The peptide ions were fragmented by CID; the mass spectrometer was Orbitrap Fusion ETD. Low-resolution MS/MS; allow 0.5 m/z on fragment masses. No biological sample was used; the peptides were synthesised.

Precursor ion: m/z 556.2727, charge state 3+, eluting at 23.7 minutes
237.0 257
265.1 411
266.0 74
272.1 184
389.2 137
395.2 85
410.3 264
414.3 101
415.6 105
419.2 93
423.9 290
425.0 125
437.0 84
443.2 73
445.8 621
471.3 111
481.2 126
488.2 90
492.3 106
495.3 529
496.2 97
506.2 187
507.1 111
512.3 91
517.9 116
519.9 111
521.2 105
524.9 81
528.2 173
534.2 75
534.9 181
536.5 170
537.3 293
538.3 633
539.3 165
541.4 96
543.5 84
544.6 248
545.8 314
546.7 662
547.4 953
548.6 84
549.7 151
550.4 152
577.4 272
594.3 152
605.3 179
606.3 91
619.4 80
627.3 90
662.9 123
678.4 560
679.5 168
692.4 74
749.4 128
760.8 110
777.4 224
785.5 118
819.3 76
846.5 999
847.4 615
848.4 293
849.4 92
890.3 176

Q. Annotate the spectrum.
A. y4 (414.3), y5 (577.4), y6 (678.4), y7 (777.4), y7++ (389.2), y14++ (785.5), b7 (819.3), b7++ (410.3), b8 (890.3), b8++ (445.8), b9++ (495.3), b10++ (545.8), b11++ (627.3), b12++ (662.9), b14++ (760.8), p-H2O+++ (550.4), y6 isotope (679.5)

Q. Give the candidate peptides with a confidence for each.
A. PHDEDPQAVTYAPVK - very high, 99%

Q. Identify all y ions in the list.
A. y4, y5, y6, y7 and y14.